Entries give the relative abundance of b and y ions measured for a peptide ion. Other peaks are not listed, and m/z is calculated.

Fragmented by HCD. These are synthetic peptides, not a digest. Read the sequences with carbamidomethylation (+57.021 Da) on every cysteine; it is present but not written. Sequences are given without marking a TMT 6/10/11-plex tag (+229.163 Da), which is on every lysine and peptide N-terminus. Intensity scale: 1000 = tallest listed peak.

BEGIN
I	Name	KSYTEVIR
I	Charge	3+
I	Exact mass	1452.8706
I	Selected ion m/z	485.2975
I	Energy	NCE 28
#m/z (Th)  I  Ion
1166.682  20  b6
1067.614  60  b5
867.457  140  y7
780.425  50  y6
640.387  220  b7(2+)
617.362  80  y5
583.845  650  b6(2+)
534.310  1000  b5(2+)
516.314  40  y4
469.789  110  b4(2+)
419.265  80  b3(2+)
387.271  120  y3
337.734  50  b2(2+)
294.218  80  b1(2+)
288.203  20  y2
175.119  470  y1
END

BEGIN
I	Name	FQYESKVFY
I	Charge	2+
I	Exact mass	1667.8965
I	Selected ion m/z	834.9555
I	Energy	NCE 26
#m/z (Th)  I  Ion
1292.672  220  y8
1164.614  180  y7
1001.551  130  y6
884.435  50  b5
872.508  230  y5
797.403  240  b4
785.476  60  y4
744.419  1000  b8(2+)
670.884  840  b7(2+)
668.361  70  b3
621.350  370  b6(2+)
505.297  160  b2
377.239  190  b1
END

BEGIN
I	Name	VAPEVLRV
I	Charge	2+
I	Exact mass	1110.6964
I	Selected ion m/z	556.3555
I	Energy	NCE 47
#m/z (Th)  I  Ion
783.472  160  y7
725.440  220  b5
712.435  100  y6
626.371  880  b4
615.382  20  y5
497.816  10  b7(2+)
497.328  30  b3
486.340  160  y4
400.276  1000  b2
387.271  340  y3
329.239  780  b1
274.187  110  y2
118.086  20  y1
END